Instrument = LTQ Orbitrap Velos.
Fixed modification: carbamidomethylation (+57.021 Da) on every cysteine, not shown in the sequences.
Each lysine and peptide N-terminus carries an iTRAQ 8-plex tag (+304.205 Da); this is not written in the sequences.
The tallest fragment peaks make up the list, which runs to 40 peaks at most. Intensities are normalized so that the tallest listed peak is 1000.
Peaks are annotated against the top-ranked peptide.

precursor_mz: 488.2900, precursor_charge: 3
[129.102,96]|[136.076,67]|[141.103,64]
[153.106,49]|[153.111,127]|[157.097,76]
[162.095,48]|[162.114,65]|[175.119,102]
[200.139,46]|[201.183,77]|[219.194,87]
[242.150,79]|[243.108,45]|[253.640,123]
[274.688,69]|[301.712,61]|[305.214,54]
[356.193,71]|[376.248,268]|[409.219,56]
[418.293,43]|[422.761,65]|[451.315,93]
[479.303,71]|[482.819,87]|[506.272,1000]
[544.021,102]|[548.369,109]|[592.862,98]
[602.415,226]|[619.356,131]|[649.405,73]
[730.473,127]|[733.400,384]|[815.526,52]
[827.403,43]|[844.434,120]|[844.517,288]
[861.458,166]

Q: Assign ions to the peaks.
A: 175.119 y1; 409.219 y3; 506.272 y4; 253.640 y4^2; 619.356 y5; 733.400 y6; 861.458 y7; 376.248 b1; 602.415 b3; 730.473 b4; 844.517 b5; 844.434 y7-17; 242.150 internal-LQ; 243.108 internal-QN; 356.193 internal-LQN; 136.076 immonium Y; 305.214 cleaved tag

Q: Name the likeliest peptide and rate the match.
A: AILQNLPAYR, firm, 99%